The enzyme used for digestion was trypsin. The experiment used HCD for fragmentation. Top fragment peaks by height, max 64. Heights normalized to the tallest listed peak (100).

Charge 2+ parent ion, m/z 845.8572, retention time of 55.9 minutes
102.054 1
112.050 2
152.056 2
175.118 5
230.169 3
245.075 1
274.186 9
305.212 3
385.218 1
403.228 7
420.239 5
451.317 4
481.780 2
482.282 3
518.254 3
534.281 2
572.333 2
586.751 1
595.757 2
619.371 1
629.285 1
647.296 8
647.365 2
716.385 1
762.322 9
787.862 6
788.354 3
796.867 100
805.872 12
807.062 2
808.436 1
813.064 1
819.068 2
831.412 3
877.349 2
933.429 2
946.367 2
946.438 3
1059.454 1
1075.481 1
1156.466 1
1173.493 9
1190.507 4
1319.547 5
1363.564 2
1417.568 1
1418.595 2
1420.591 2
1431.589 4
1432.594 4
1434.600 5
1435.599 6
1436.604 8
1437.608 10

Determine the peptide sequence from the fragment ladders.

Precursor: m/z 845.8572; charge: 2+; neutral mass: 1689.700 Da.

With water plus a proton (19.018) as the starting point, the y ladder from the C-terminus reads:
y1 175.118: +156.100 = R
y2 274.186: +99.068 = V
y3 403.228: +129.042 = E
y4 518.254: +115.026 = D
y5 647.296: +129.042 = E
y6 762.322: +115.026 = D
y7 877.349: +115.027 = D
Whole peptide (MH+) minus the last y ion: 813.36 = a stretch that the mass alone does not identify

We read the b series from the N-terminus, starting from a proton (1.007):
b1 420.239: +419.232 = D with the terminal +304.21
b2 534.281: +114.042 = N
b3 647.365: +113.084 = L/I

The complement of y 877.349 lies 167.00 from b 647.365: S(+79.97)

Assigned peptide (tmtpro)-DNIS(ph)DDEDEVR, theoretical mass 1689.706 Da. Telling L from I takes more than these masses.

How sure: 0.99
Annotated peaks: 796.867 [precursor-H3PO4^2], 762.322 [y6], 1173.493 [y10-H3PO4], 274.186 [y2], 647.296 [y5], 403.228 [y3], 175.118 [y1], 1319.547 [b9-H3PO4], 420.239 [b1], 1190.507 [b8-H3PO4], 831.412 [b5-H3PO4], 946.438 [b6-H3PO4], 305.212 [tag ion], 518.254 [y4], 877.349 [y7], 534.281 [b2], 647.365 [b3], 946.367 [y8-H3PO4], 1059.454 [y9-H3PO4], 716.385 [b4-H3PO4], 245.075 [int. DE], 629.285 [y5-H2O], 1075.481 [b7-H3PO4], 102.054 [immonium E], 619.371 [a3], 385.218 [y3-H2O]